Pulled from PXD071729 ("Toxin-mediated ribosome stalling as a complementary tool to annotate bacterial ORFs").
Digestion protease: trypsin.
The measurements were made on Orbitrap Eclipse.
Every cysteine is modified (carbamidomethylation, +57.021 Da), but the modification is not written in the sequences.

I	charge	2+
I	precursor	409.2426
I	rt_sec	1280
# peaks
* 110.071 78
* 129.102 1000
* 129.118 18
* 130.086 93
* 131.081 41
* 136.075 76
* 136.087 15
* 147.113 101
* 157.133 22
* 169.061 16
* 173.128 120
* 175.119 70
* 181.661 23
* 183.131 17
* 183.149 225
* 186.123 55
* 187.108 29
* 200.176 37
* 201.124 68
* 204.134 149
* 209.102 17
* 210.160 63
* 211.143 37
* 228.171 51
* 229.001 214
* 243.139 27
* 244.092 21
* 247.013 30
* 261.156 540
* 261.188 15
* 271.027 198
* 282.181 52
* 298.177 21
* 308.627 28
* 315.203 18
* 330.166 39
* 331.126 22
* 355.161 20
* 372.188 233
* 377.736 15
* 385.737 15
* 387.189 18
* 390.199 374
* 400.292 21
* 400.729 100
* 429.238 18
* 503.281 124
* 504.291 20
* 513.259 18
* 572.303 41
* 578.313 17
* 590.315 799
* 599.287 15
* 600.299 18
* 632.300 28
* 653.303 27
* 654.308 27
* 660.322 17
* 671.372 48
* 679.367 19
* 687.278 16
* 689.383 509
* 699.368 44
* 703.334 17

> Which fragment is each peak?
147.113  y1
204.134  y2
261.156  y3
390.199  y4
503.281  y5
590.315  y6
689.383  y7
228.171  b2
315.203  b3
671.372  b7
129.102  y1-H2O
130.086  y1-NH3
186.123  y2-H2O
187.108  y2-NH3
372.188  y4-H2O
243.139  y5-H2O(2+)
572.303  y6-H2O
210.160  b2-H2O
211.143  b2-NH3
298.177  b3-NH3
200.176  a2
400.729  parent-NH3(2+)
173.128  int SI-CO
201.124  int SI
244.092  int EGG
330.166  int SIE
387.189  int SIEG
429.238  int VSIE

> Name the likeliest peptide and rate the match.
KVSIEGGK, 0.99